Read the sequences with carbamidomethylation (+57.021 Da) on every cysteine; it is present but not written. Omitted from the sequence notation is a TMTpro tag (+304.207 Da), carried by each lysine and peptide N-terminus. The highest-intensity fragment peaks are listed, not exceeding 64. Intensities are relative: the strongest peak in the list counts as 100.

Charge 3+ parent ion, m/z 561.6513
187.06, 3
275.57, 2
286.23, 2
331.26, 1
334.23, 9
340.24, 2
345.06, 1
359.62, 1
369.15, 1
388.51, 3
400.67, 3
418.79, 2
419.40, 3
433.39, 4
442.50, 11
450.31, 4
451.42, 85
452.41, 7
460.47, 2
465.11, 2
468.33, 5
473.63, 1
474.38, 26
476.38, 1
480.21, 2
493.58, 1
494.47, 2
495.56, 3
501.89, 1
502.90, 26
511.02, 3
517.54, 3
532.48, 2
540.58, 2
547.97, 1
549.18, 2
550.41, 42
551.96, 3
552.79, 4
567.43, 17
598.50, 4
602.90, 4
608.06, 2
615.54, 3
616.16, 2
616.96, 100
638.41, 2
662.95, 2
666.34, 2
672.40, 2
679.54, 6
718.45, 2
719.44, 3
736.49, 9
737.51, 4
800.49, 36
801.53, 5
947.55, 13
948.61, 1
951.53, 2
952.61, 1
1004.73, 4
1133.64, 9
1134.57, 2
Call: YFGQFGEVK
How sure: 0.99
Other contenders: none
Calculated mass: 1681.9325 Da | Cleavages seen: 8 of 8 | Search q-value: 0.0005 | Species: Mus musculus | Specificity: one end was not made by the enzyme
Marked peaks:
y1 451.42
y2 550.41
y3 679.54
y4 736.49
y5^2 442.50
b1 468.33
b2 615.54
b3 672.40
b4 800.49
b4^2 400.67
b5 947.55
b5^2 474.38
b6^2 502.90
b7 1133.64
b7^2 567.43
b8^2 616.96
y4-17 719.44
y1 isotope 452.41
y4 isotope 737.51
b4 isotope 801.53
b5 isotope 948.61
b7 isotope 1134.57

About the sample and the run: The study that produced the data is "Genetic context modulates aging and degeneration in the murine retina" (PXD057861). Species: Mus musculus. Sample details: material: retina; mixed conditions: nine mouse strains at 4, 12 and 18 months, both sexes, plus pooled carrier channel. Protease: trypsin. Peptides were fragmented with CID and the spectra were recorded on Orbitrap Eclipse. Fragment masses are of low resolution, good to about 0.5 m/z.